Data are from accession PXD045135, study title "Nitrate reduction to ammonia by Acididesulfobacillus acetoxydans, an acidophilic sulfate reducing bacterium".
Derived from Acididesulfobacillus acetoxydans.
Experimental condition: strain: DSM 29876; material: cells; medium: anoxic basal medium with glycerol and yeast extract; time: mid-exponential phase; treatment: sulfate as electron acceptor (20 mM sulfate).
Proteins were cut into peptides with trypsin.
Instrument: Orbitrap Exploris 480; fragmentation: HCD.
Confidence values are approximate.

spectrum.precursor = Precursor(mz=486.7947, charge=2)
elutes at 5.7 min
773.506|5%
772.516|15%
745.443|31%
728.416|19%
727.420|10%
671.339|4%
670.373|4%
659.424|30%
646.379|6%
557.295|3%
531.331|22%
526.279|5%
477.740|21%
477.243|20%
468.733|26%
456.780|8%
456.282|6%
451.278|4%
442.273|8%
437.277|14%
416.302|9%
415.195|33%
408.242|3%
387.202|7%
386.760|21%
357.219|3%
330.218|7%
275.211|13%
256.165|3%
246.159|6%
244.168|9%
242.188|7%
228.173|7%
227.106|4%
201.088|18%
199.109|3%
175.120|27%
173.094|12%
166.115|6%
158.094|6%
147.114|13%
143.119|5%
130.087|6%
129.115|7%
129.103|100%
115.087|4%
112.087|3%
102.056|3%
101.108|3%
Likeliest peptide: AEIKDLKR 90%
PTMs: none
Precursor error: -1.6 ppm
Cleavages seen: 7 of 7
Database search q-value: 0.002
Organism: Acididesulfobacillus acetoxydans
Neutral mass: 971.575 Da
Peaks accounted for: 101.11 [imm(K)], 102.06 [imm(E)], 112.09 [imm(R-NH3)], 129.12 [imm(R)], 158.09 [y1-NH3+], 173.09 [a2+], 175.12 [y1+], 201.09 [b2+], 330.22 [y5++], 386.76 [y6++], 416.30 [y3+], 442.27 [b4+], 451.28 [y7++], 531.33 [y4+], 557.30 [b5+], 659.42 [y5+], 670.37 [b6+], 772.52 [y6+]